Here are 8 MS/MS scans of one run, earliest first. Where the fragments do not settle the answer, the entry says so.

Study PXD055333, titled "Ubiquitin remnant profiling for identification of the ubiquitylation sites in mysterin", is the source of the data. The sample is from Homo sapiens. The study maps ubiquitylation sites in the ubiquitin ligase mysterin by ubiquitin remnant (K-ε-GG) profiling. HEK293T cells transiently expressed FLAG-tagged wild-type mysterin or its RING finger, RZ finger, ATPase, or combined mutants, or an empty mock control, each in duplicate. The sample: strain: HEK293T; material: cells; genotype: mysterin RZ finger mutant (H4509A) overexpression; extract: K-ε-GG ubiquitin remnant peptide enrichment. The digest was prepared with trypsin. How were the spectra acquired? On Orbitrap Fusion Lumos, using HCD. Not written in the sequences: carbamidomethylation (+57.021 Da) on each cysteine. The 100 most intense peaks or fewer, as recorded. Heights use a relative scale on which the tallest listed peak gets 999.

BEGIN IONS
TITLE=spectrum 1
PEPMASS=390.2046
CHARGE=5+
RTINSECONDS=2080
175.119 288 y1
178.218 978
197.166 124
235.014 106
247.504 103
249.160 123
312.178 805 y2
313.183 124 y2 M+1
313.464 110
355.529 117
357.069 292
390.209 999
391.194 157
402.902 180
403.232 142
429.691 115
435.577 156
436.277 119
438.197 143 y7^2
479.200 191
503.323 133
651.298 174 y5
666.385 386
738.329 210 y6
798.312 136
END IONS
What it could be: {"K[+114.0429]LPKGTVSFHSHSDHR": "about even", "KLPK[+114.0429]GTVSFHSHSDHR": "about even"}

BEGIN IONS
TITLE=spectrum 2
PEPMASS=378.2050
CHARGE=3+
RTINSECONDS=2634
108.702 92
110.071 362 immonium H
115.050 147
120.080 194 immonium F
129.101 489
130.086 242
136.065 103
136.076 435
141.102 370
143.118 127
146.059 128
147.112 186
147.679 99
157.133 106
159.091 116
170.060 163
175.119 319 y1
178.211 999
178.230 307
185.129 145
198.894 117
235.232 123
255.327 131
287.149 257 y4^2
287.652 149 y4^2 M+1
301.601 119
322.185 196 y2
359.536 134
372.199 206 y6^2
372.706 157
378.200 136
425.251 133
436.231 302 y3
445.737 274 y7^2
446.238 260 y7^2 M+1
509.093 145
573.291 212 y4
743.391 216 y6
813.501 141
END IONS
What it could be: {"K[+114.0429]FGLHNFR": "almost certain"}
Backbone bonds with an ion: 6 of 7; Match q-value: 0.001

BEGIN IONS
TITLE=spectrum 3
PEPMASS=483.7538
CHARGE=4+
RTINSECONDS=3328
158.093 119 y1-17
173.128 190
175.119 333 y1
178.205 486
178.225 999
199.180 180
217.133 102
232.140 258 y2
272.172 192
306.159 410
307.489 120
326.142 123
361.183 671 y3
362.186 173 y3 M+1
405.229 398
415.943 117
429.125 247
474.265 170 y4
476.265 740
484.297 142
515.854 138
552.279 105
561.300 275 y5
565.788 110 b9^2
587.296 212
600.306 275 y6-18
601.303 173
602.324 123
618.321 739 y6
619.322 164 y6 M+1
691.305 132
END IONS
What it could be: {"DK[+114.0429]QNKPTGFALGSIEGR": "about even", "DKQNK[+114.0429]PTGFALGSIEGR": "about even"}

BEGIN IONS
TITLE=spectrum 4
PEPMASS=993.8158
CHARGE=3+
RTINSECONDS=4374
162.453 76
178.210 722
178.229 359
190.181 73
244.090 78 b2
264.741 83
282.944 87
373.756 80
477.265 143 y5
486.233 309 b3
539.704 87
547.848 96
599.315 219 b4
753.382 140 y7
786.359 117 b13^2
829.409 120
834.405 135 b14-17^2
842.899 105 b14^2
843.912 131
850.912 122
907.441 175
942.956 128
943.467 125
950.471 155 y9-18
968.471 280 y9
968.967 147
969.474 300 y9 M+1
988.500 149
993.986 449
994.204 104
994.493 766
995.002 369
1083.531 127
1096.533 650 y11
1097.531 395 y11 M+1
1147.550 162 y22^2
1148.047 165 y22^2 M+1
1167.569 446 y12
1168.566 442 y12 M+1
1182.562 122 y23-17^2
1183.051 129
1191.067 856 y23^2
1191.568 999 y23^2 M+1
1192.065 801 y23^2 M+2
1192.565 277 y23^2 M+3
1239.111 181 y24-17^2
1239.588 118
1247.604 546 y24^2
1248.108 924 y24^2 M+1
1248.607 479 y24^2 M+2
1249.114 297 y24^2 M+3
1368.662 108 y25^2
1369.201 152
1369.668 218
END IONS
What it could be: {"DQK[+114.0429]LSELDDRADALQAGASQFETSAAK": "highly likely"}
Backbone bonds with an ion: 11 of 26; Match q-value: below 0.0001

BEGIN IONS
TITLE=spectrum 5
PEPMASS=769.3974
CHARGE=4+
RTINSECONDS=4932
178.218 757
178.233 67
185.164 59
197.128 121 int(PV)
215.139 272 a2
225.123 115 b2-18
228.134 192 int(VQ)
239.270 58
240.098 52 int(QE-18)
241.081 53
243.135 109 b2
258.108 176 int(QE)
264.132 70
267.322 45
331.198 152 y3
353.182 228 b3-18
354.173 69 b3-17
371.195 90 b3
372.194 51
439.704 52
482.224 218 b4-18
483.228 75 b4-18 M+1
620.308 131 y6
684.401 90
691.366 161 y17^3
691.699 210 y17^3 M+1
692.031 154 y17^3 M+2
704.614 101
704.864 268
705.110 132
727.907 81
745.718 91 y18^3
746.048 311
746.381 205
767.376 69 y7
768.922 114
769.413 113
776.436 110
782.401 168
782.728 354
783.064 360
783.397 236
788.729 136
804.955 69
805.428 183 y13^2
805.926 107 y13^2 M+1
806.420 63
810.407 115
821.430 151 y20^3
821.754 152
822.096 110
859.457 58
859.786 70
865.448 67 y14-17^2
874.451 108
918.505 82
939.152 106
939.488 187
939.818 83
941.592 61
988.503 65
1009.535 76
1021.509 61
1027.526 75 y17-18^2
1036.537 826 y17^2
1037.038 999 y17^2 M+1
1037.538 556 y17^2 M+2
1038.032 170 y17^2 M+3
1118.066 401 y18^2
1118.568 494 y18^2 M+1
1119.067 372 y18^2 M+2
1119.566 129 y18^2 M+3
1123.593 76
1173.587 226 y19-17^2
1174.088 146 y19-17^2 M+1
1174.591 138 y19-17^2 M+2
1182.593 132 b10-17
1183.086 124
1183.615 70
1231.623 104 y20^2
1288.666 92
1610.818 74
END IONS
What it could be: {"ELQELVQYPVEHPDKFLK[+114.0429]FGMTPSK": "about even", "ELQELVQYPVEHPDK[+114.0429]FLKFGMTPSK": "about even"}

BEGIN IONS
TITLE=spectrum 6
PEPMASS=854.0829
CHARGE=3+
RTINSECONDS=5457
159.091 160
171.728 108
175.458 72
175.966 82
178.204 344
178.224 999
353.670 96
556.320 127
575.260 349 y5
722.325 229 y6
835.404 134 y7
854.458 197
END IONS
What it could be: {"FGIQAQM[+15.9949]VTTDFQK[+114.0429]IFPMGDR": "about even"}

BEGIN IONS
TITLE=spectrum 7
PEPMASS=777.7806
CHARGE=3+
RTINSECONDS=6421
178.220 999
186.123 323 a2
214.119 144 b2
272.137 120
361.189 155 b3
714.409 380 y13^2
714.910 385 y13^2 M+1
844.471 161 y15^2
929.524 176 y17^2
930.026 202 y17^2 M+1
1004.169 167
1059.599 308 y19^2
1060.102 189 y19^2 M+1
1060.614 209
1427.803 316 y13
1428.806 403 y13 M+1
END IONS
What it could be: {"NVFLLGFIPAKADSVVVLLCR": "highly likely"}
Backbone bonds with an ion: 5 of 20; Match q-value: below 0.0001

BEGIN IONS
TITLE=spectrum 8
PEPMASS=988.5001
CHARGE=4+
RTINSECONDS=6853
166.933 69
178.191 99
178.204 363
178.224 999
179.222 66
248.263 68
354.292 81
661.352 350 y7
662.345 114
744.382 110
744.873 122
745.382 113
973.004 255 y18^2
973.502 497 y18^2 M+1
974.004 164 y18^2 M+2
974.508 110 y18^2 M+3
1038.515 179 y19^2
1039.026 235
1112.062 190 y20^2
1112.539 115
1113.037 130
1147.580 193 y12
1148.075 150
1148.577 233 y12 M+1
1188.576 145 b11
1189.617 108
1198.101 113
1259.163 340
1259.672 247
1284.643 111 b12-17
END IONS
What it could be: {"TGCVDLTITNLLEGAVAFMPEDITK[+114.0429]GTQSLPTASASK": "about even"}